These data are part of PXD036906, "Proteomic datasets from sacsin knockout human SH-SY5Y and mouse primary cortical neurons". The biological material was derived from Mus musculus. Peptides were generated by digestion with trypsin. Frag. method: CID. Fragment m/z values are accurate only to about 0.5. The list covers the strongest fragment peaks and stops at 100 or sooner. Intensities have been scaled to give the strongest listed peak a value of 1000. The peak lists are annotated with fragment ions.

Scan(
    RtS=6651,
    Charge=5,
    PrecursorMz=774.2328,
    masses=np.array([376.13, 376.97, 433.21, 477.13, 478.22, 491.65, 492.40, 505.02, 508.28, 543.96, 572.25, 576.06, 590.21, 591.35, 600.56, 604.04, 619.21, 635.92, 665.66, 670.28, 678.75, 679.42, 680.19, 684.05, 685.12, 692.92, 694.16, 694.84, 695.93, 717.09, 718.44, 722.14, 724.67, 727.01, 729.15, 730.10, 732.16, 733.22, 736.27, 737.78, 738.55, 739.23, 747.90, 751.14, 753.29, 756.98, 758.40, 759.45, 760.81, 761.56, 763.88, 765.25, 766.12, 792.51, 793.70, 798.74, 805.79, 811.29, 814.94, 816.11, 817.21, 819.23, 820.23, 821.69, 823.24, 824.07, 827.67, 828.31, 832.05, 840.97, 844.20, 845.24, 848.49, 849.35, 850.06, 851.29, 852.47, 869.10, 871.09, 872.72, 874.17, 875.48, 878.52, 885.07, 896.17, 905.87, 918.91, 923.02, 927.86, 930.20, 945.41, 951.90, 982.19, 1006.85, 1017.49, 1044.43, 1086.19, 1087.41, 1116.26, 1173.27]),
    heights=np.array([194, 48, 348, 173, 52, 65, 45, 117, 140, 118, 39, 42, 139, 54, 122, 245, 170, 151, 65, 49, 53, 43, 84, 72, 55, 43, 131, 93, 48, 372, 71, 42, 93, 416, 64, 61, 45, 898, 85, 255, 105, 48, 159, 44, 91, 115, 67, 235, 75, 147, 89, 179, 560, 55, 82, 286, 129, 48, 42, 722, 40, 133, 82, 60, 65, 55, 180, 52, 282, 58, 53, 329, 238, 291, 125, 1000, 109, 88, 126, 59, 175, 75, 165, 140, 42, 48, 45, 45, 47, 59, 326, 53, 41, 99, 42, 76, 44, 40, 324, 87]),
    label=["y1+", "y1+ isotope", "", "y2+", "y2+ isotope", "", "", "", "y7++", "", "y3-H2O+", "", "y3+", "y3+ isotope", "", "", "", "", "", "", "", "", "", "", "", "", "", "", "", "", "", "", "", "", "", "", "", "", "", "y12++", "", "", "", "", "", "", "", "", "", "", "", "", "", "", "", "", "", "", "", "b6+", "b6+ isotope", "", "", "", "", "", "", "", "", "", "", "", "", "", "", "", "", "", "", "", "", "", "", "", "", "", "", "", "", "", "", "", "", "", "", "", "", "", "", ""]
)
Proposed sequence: (tmt)-EATTLANGVLASLNLPAAIEDVSGDTVPQSILTK(tmt)
Confidence: 90%
PTMs: a TMT 6/10/11-plex tag on the N-terminus and a TMT 6/10/11-plex tag on K34
Formula: C164[13C]8H290N40[15N]2O57
Bonds covered: 6 of 33
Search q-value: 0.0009
From protein: Programmed cell death 6-interacting protein (Pdcd6ip, Q9WU78)
Location: 387-420